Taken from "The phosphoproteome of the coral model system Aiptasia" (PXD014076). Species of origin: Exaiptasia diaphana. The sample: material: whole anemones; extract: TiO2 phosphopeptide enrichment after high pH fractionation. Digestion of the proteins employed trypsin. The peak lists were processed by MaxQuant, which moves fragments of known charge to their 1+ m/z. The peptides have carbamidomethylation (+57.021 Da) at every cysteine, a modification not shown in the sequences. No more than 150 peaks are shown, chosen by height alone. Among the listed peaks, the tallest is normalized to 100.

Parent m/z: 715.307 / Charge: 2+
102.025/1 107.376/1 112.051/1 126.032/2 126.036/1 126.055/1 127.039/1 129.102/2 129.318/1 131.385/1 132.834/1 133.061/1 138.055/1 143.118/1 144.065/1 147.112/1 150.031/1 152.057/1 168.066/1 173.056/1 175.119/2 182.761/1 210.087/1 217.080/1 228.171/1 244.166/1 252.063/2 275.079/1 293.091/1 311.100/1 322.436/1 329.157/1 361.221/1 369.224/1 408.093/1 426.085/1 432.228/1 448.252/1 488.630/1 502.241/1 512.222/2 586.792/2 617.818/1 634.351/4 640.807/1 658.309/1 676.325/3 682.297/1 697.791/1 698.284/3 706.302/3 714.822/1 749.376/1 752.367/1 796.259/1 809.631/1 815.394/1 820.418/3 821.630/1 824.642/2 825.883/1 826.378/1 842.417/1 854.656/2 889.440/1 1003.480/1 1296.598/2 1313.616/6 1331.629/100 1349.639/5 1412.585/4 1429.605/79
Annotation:
* 175.119 = y1
* 329.157 = b3
* 361.221 = y3
* 448.252 = y4
* 502.241 = y10-H3PO4++
* 512.222 = b5-H3PO4
* 634.351 = y6
* 698.284 = b7-H3PO4
* 706.302 = precursor-H2O++
* 749.376 = y7
* 796.259 = b7
* 820.418 = y8
* 889.440 = y9-H3PO4
* 1003.480 = y10-H3PO4
* 1429.605 = precursor
What it could be:
1. GRDNS(+79.97)ADSVSSVR: 90%
Modifications: phosphorylation on S5
Elemental formula: C51H89N20O26P
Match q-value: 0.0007
Organism: Exaiptasia diaphana
Order not shown by the fragments: G1-D3, N4-S5, S8-V9, S11-V12